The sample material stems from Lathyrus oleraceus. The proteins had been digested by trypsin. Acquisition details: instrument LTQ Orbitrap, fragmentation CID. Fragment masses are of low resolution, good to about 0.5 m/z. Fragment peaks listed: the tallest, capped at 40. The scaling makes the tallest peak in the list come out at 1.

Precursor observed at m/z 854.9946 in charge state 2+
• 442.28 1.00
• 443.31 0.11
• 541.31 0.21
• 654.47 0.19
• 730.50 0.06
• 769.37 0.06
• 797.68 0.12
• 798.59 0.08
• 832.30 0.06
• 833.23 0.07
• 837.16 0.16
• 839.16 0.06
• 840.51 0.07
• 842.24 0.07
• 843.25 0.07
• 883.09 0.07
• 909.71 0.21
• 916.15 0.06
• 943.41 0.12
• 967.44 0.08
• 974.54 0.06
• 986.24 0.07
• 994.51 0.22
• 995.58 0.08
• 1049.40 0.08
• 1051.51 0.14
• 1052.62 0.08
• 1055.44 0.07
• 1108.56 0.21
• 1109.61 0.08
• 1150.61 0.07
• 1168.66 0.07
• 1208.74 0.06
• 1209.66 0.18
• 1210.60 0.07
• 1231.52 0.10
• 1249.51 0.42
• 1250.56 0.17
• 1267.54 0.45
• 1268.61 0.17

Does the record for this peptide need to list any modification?
No reportable modification.

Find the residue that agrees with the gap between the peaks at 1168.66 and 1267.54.
Between the peaks lies a gap of 98.88, matching valine (V), for which the residue mass is 99.07.

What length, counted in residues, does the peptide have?
17 residues long.

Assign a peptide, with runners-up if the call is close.
ISSVLTGGPGWLVPLGR
Certainty: 0.99

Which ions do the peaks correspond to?
442.28 y4, 541.31 y5, 654.47 y6, 840.51 y7, 994.51 y9, 1051.51 y10, 1108.56 y11, 1209.66 y12, 1055.44 b11, 1168.66 b12, 1267.54 b13, 1150.61 b12-H2O, 1249.51 b13-H2O, 443.31 y4 isotope, 995.58 y9 isotope, 1052.62 y10 isotope, 1109.61 y11 isotope, 1210.60 y12 isotope, 1250.56 b13-H2O isotope, 1268.61 b13 isotope

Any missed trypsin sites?
No, none.